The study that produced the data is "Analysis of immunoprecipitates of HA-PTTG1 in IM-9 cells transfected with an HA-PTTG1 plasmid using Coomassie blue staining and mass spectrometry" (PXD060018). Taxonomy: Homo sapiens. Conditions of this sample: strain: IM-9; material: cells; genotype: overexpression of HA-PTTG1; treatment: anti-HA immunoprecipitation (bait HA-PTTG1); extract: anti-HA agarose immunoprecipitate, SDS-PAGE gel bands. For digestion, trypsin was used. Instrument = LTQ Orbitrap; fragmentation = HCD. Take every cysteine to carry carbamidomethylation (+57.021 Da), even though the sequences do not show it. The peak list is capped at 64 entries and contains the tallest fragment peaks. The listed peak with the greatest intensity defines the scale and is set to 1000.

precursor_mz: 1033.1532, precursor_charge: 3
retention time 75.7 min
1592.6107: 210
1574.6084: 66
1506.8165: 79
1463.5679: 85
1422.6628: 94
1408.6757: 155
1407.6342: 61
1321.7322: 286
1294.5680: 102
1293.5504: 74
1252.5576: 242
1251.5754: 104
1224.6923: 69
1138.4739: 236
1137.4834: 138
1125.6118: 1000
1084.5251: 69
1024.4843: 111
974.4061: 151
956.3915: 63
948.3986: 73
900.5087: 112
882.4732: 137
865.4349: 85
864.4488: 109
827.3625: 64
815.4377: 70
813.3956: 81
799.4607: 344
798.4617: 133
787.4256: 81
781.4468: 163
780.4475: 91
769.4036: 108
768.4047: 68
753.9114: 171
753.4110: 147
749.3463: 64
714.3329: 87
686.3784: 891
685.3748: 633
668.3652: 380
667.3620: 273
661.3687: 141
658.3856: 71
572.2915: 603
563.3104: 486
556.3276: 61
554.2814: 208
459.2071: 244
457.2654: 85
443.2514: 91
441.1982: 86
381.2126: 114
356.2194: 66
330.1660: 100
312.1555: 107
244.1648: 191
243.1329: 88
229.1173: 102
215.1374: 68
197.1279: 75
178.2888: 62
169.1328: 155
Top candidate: EEEQEDLTKDMDEPSPVPNVEEVTLPK
Chance of being right: 90%
Elemental formula: C131H209N31O53S | Matched intensity: 33% | Cleavages seen: 6 of 26 | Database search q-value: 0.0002 | From protein: SWI/SNF complex subunit SMARCC2 (SMARCC2, Q8TAQ2) | Position in protein: 333-359 | Protein's organism: Homo sapiens | Precursor neutral mass: 3096.438 Da | Order taken from the database: E1-D12, P14-S15, P18-L25, P26-K27
Annotation:
244.1648 y2
312.1555 DLT-H2O internal
330.1660 DLT internal
381.2126 PSPV internal
443.2514 EVTL internal
459.2071 EDLT internal
563.3104 y10++
661.3687 y12++
753.4110 y14++
753.9114 y14++ isotope
956.3915 b8-H2O
1125.6118 y10
1224.6923 y11
1321.7322 y12
1463.5679 b12
1574.6084 b13-H2O
1592.6107 b13